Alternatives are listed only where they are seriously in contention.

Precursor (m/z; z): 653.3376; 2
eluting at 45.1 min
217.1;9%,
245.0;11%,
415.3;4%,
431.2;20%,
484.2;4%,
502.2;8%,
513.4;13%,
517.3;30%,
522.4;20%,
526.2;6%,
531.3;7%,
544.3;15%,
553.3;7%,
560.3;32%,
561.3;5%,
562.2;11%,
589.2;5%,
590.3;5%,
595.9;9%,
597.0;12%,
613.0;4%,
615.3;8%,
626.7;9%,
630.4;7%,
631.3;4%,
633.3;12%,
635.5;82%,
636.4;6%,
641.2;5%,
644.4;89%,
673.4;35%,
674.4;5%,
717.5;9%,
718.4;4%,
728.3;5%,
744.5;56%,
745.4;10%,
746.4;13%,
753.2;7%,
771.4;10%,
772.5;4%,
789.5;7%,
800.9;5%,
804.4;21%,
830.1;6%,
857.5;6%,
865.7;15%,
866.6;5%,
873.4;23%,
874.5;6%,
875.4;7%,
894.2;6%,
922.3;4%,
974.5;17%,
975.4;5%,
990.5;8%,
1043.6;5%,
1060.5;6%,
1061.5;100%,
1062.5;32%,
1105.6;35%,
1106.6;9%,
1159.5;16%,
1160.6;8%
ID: LMSTEAIENAVK
How sure: high, 99%
Formula: C55H96N14O20S | Theoretical neutral mass: 1304.6646 Da | Precursor mass error: -3.0 ppm | Share of listed intensity explained: 63% | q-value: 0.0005 | Measured neutral mass: 1304.661 Da | Stretches of unproven order: N9-A10
Fragment assignments: 217.1 a2; 245.0 b2; 415.3 b4-H2O; 431.2 y4; 522.4 y10-H2O(2+); 531.3 y10(2+); 544.3 b5-H2O; 560.3 y5; 561.3 y5 isotope; 562.2 b5; 597.0 y11(2+); 615.3 b6-H2O; 633.3 b6; 644.4 p-H2O(2+); 673.4 y6; 674.4 y6 isotope; 728.3 b7-H2O; 744.5 y7; 745.4 y7 isotope; 746.4 b7; 857.5 b8-H2O; 873.4 y8; 874.5 y8 isotope; 875.4 b8; 974.5 y9; 975.4 y9 isotope; 1043.6 y10-H2O; 1060.5 b10; 1061.5 y10; 1062.5 y10 isotope; 1159.5 b11; 1160.6 b11 isotope

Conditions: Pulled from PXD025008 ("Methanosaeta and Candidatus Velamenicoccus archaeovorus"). The sample: run type: fraction series; organism: Methanosaeta and Candidatus Velamenicoccus archaeovorus (enrichment culture); material: cells; medium: methanogenic medium with limonene as carbon source; extract: 10 000 S pellet (10kS cells); fraction: gel slice 10. Proteolytic enzyme: trypsin. Acquired on LTQ Orbitrap Velos with CID. The fragment scans are low resolution (about ±0.5 m/z).